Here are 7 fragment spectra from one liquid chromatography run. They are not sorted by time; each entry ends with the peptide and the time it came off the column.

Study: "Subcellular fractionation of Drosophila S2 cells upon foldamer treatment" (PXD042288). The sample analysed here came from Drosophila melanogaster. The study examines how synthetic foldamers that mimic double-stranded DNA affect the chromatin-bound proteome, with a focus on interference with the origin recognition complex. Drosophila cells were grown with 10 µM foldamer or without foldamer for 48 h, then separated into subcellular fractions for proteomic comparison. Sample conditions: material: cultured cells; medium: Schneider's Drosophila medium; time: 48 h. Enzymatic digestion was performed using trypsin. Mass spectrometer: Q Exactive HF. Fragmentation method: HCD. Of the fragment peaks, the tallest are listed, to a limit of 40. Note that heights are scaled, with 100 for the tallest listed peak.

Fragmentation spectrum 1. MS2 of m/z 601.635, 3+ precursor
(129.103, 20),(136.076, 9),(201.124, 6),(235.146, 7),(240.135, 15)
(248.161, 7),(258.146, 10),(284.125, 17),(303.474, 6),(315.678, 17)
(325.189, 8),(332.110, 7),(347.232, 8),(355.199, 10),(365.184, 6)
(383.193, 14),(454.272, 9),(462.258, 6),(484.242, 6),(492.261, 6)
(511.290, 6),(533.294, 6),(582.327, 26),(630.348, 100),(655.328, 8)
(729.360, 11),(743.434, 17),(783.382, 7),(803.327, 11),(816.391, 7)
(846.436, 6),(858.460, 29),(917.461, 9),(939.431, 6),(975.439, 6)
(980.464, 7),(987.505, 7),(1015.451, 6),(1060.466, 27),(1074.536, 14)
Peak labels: 129.103 is y1-H2O; 201.124 is int(VT); 240.135 is b2-H2O; 248.161 is y2; 258.146 is b2; 284.125 is int(PAD); 315.678 is y6 2+; 325.189 is int(PVGA); 332.110 is int(SED); 347.232 is y3; 355.199 is b3; 365.184 is b7 2+; 383.193 is int(EPVG); 454.272 is b4; 462.258 is y4; 484.242 is int(PADVT); 511.290 is b5; 533.294 is y5; 582.327 is b6; 630.348 is y6; 729.360 is b7; 743.434 is y7; 816.391 is b8; 858.460 is y8; 987.505 is y9; 1060.466 is b10; 1074.536 is y10
Proposed sequence: KEPVGAM[Oxidation]SEDLPADVTK (0.99)
Eluted at 35.1 min

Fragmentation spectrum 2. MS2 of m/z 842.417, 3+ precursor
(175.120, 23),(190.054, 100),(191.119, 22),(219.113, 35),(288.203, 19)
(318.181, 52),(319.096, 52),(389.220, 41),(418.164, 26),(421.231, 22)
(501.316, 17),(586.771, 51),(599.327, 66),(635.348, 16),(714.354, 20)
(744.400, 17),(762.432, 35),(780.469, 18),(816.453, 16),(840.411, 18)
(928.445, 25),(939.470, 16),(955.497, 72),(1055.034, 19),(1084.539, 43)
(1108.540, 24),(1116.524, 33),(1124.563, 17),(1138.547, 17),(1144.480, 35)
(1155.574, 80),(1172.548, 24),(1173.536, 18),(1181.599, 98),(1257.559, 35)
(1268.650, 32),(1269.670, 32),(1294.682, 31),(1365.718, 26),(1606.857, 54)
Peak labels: 175.120 is y1; 190.054 is b1; 288.203 is y2; 319.096 is b2; 418.164 is b3; 421.231 is y7 2+; 501.316 is y4; 744.400 is y6; 955.497 is y8; 1084.539 is y9; 1138.547 is y10-NH3; 1144.480 is b9; 1155.574 is y10; 1257.559 is b10; 1268.650 is y11; 1606.857 is y14
Proposed sequence: [Acetyl]-M[Oxidation]EVDEEKPQIIAENPNENVIR (0.90)
Eluted at 48.8 min

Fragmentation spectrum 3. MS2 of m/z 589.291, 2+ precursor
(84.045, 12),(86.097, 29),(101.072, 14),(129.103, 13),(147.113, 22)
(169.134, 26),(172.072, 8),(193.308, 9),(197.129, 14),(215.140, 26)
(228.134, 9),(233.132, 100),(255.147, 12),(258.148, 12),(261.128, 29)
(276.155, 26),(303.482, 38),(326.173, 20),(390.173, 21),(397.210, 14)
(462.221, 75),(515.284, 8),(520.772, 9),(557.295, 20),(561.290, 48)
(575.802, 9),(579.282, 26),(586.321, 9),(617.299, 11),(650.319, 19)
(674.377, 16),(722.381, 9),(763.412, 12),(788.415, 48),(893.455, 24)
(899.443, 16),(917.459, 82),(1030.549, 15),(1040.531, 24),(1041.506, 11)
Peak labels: 84.045 is imm. E-H2O; 86.097 is imm. L/I; 129.103 is y1-H2O; 147.113 is y1; 197.129 is b2-CH4SO; 228.134 is int(NL); 233.132 is a2; 258.148 is y2-H2O; 261.128 is b2; 276.155 is y2; 326.173 is b3-CH4SO; 390.173 is b3; 462.221 is y4; 557.295 is p-CH4SO 2+; 561.290 is y5; 617.299 is b5; 674.377 is y6; 788.415 is y7; 899.443 is y8-H2O; 917.459 is y8; 1030.549 is y9
Proposed sequence: M[Oxidation]LENLVGEEK (0.99)
Eluted at 36.4 min

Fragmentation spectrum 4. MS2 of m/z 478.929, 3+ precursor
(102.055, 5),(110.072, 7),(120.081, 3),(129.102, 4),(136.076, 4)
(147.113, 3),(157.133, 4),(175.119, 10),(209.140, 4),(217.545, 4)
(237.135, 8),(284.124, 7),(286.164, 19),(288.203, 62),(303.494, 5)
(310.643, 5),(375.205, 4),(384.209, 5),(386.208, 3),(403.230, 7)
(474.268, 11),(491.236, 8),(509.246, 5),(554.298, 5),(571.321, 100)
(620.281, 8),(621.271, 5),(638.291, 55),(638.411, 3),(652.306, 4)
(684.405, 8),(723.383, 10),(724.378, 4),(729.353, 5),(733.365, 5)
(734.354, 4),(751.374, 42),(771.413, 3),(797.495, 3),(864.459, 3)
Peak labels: 102.055 is imm. E; 110.072 is imm. H; 175.119 is y1; 209.140 is a2; 237.135 is b2; 284.124 is int(PAD); 286.164 is y5 2+; 288.203 is y2; 310.643 is b6-H2O 2+; 386.208 is y3-NH3; 403.230 is y3; 474.268 is y4; 491.236 is b5-H2O; 509.246 is b5; 554.298 is y5-NH3; 571.321 is y5; 620.281 is b6-H2O; 638.291 is b6; 684.405 is y6; 723.383 is a7; 733.365 is b7-H2O; 734.354 is b7-NH3; 751.374 is b7; 797.495 is y7; 864.459 is b8
Proposed sequence: HVNGTELLPADLR (0.99)
Eluted at 43.8 min

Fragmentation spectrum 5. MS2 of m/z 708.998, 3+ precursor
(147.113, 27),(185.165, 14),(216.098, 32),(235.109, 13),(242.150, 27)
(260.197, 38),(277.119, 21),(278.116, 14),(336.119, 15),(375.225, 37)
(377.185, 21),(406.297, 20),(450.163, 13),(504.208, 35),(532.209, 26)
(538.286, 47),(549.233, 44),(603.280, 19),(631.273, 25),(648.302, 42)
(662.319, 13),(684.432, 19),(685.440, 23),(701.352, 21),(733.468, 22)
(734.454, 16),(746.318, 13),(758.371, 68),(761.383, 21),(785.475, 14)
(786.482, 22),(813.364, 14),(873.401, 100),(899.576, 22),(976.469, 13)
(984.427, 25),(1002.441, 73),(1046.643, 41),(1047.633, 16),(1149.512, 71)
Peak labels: 147.113 is y1; 216.098 is int(SQ); 260.197 is y2; 277.119 is int(FE); 278.116 is int(NY); 336.119 is int(DGY); 375.225 is y3; 377.185 is int(NYV); 450.163 is int(GDNY); 532.209 is b5-NH3; 538.286 is y4; 549.233 is b5; 631.273 is b6-NH3; 648.302 is b6; 701.352 is y5; 758.371 is y6; 761.383 is b7; 873.401 is y7; 976.469 is b9; 984.427 is y8-H2O; 1002.441 is y8; 1149.512 is y9
Proposed sequence: VGDNYVLSQFEDGYYDLK (0.99)
Eluted at 61.0 min

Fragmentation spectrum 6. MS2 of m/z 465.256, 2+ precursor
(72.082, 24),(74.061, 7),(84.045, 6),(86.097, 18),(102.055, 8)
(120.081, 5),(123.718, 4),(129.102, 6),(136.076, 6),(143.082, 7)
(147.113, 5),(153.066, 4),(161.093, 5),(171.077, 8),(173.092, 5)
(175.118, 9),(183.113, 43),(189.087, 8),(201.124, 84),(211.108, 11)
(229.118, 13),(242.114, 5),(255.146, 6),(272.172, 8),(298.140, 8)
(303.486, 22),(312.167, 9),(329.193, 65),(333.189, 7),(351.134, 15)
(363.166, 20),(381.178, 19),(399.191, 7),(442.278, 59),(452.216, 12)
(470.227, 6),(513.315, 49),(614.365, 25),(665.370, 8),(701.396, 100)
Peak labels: 72.082 is imm. V; 74.061 is imm. T; 84.045 is imm. E-H2O; 86.097 is imm. L/I; 102.055 is a1; 161.093 is int(ST-CO); 171.077 is int(ST-H2O); 173.092 is int(TA); 175.118 is y1; 189.087 is int(ST); 201.124 is a2; 211.108 is b2-H2O; 229.118 is b2; 255.146 is y2-NH3; 272.172 is y2; 298.140 is b3-H2O; 312.167 is y3-NH3; 329.193 is y3; 399.191 is b4-H2O; 442.278 is y4; 470.227 is b5-H2O; 513.315 is y5; 614.365 is y6; 701.396 is y7
Proposed sequence: EVSTALGPR (0.99)
Eluted at 29.9 min

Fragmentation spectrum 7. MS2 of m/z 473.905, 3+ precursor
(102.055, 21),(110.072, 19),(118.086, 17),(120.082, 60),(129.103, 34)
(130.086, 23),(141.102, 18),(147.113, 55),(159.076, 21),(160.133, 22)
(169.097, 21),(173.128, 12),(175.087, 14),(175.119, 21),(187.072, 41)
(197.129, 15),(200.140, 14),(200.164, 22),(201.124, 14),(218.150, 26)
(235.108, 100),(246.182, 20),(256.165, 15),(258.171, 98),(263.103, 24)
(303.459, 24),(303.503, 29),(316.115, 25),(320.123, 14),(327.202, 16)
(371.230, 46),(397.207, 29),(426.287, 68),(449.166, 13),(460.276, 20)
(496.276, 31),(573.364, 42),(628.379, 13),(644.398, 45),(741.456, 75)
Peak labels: 102.055 is imm. E; 120.082 is imm. F; 129.103 is y1-H2O; 130.086 is y1-NH3; 141.102 is int(PA-CO); 147.113 is y1; 159.076 is int(GE-CO); 169.097 is int(PA); 173.128 is y3 2+; 187.072 is int(GE); 235.108 is a2; 246.182 is y2; 263.103 is b2; 316.115 is int(GEE); 320.123 is b3; 371.230 is y7 2+; 397.207 is int(PALD); 449.166 is b4; 460.276 is y4; 496.276 is int(PALDV); 573.364 is y5; 644.398 is y6; 741.456 is y7
Proposed sequence: DFGEETPALDVVK (0.99)
Eluted at 51.7 min